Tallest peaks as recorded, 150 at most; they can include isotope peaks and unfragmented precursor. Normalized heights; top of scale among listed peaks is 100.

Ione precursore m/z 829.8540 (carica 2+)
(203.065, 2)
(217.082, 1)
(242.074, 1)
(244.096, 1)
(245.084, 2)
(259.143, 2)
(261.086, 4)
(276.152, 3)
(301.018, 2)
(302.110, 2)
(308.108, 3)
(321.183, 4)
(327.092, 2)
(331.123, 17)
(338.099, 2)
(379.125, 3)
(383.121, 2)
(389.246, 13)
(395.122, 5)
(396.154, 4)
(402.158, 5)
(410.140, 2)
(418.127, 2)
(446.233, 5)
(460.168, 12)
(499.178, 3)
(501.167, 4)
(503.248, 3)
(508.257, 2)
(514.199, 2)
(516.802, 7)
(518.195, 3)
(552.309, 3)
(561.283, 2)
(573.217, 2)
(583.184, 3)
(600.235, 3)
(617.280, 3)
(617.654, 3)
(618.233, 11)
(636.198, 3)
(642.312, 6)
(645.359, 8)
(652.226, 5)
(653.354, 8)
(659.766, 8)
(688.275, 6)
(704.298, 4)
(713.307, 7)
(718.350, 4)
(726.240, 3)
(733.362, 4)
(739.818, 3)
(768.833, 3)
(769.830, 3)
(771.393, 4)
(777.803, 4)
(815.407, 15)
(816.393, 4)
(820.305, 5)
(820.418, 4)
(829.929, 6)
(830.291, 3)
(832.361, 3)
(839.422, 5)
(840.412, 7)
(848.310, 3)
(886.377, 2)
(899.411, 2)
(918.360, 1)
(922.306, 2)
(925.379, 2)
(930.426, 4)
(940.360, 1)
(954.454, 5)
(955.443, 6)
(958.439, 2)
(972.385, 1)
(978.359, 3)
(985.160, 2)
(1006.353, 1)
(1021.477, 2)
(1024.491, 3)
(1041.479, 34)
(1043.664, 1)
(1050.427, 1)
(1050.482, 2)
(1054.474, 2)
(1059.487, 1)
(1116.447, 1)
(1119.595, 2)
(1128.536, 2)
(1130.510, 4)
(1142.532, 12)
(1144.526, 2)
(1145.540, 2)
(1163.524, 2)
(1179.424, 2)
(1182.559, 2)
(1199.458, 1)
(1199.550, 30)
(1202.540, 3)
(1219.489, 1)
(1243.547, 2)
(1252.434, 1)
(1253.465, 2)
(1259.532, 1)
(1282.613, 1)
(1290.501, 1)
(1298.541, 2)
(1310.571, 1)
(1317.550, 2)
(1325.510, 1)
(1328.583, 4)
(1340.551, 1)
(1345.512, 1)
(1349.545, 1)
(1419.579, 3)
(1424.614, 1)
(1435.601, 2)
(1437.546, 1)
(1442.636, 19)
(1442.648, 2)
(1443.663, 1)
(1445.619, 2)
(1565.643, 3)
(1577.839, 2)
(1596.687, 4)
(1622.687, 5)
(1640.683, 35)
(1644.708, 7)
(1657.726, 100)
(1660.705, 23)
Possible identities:
  SENEGTSDGETYIEK (confidence 0.99)
Mods: none | Calculated mass: 1657.6955 Da | Intensity explained: 30% | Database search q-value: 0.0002 | Protein's organism: Homo sapiens | Measured neutral mass: 1657.693 Da
Annotation: 217.082 [b2]; 276.152 [y2]; 331.123 [b3]; 389.246 [y3]; 460.168 [b4]; 499.178 [b5-H2O]; 552.309 [y4]; 600.235 [b6-H2O]; 618.233 [b6]; 653.354 [y5]; 713.307 [y13-NH3²⁺]; 820.305 [b8]; 839.422 [y7]; 954.454 [y8]; 1006.353 [b10]; 1041.479 [y9]; 1142.532 [y10]; 1199.550 [y11]; 1253.465 [b12-NH3]; 1310.571 [y12-H2O]; 1328.583 [y12]; 1424.614 [y13-H2O]; 1442.636 [y13]

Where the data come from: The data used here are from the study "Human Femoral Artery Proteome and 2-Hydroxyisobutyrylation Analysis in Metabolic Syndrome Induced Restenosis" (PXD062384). The sample was obtained from Homo sapiens. The digest was prepared with trypsin. Spectra were acquired on timsTOF Pro. Peaks come from MaxQuant's processed lists, in which most multiply charged fragments are given as 1+.